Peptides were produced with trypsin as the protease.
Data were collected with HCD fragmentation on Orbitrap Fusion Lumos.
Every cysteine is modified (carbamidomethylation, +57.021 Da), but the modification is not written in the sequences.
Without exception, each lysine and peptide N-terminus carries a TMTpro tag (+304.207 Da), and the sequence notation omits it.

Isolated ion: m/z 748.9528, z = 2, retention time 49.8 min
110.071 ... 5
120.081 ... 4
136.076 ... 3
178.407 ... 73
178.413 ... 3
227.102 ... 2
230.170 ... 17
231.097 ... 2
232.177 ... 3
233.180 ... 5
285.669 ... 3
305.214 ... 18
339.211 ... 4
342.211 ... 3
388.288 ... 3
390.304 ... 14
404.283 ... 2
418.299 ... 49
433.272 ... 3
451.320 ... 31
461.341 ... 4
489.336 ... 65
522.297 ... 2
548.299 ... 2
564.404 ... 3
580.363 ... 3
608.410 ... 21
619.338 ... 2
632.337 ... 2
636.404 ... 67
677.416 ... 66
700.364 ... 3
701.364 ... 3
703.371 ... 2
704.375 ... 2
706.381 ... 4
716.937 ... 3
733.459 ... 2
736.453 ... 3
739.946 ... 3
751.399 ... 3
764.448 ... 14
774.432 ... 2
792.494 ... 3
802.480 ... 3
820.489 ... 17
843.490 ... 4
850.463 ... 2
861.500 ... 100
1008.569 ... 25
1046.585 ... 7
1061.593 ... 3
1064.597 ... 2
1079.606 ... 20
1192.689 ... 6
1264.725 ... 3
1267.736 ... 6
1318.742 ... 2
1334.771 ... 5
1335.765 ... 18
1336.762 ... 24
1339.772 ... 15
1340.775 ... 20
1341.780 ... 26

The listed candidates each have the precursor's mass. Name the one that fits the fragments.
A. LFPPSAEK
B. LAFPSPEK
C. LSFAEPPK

Choice B (LAFPSPEK). Matched b and y ions per candidate: 5 for A, 13 for B and 4 for C.

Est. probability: 99%
Interpreted peaks:
  120.081 F immonium
  227.102 internal-PE
  305.214 tag ion
  390.304 a1
  418.299 b1
  451.320 y1
  461.341 a2
  489.336 b2
  580.363 y2
  608.410 a3
  636.404 b3
  677.416 y3
  733.459 b4
  739.946 prec-H2O++
  764.448 y4
  792.494 a5
  802.480 b5-H2O
  820.489 b5
  843.490 y5-H2O
  861.500 y5
  1008.569 y6
  1046.585 b7
  1061.593 y7-H2O
  1079.606 y7